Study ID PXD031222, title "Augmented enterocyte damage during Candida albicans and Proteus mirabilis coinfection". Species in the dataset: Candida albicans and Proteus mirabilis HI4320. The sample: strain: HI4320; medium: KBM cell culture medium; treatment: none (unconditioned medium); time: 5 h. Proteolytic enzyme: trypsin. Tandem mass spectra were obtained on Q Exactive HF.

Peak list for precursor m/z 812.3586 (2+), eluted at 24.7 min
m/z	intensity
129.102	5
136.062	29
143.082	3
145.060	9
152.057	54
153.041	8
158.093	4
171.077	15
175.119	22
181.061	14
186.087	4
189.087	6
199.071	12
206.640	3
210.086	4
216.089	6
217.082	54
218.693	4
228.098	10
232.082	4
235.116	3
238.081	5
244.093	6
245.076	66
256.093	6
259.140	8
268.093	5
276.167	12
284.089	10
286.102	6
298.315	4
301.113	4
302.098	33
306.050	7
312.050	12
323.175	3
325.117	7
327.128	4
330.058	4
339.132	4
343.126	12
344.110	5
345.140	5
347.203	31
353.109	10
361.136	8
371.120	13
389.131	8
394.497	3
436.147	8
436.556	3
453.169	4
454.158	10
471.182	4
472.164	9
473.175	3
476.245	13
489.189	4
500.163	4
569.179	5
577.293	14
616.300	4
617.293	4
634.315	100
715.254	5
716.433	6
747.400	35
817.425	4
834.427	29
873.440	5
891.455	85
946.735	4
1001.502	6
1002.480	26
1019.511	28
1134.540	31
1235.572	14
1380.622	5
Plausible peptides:
1. DEGSTDQGSIGTEATR	very high
Molecular formula: C62H102N20O31; Calculated monoisotopic mass: 1622.7020 Da; Precursor error: +0.4 ppm; Explained intensity: 68%; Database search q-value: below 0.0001; Precursor neutral mass: 1622.703 Da; Stretches of unproven order: D1-E2
Labelled peaks:
mz,ion
145.06,internal GS
158.09,y1-17
171.08,internal ST-18
175.12,y1
186.09,internal QG
189.09,internal ST
217.08,a2
244.09,internal DQ
245.08,b2
259.14,y2-17
276.17,y2
284.09,b3-18
301.11,internal DQG
302.10,b3
327.13,internal TDQ-18
345.14,internal TDQ
347.20,y3
361.14,a4
371.12,b4-18
389.13,b4
472.16,b5-18
476.25,y4
577.29,y5
616.30,y6-18
617.29,y6-17
634.32,y6
715.25,b7-18
747.40,y7
834.43,y8
873.44,y9-18
891.46,y9
1001.50,y10-18
1002.48,y10-17
1019.51,y10
1134.54,y11